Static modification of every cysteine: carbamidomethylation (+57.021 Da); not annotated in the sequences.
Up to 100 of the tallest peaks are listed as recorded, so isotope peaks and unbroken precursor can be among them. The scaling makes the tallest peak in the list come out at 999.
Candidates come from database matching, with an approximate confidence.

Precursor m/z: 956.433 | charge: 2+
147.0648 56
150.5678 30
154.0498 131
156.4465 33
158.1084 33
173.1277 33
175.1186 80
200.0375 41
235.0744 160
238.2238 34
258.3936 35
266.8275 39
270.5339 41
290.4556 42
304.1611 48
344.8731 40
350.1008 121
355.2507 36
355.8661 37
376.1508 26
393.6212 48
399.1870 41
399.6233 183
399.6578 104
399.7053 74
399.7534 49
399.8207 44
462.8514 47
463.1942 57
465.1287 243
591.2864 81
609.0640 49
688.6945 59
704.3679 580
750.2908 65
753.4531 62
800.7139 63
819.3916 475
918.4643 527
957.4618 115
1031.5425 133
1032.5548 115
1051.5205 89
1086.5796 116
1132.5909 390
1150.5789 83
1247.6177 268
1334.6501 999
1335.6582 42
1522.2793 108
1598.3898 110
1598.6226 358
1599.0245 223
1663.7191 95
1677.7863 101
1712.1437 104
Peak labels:
175.1186	y1 +R
591.2864	y5
704.3679	y6 +L
819.3916	y7 +D
918.4643	y8 +V
1031.5425	y9 +L
1132.5909	y10 +T
1247.6177	y11 +D
1334.6501	y12 +S
1677.7863	y15 +DDL
235.0744	b2 +SM[+15.9949]
350.1008	b3 +D
465.1287	b4 +D
1032.5548	y9 isotope
1335.6582	y12 isotope
First choice: SM[+15.9949]DDLSDTLVDLNNSTR
How sure: 99%
Modifications: oxidation on M2
Explained intensity: 58%
Bond coverage: 12 of 16
Neutral mass: 1910.851 Da

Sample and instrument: Species: Schistosoma mansoni. Sample details: material: esophageal fragment of adult worm; time: adult, 45 days after mouse infection. The protein sample was treated with trypsin for digestion. The mass spectrometer was Q Exactive HF.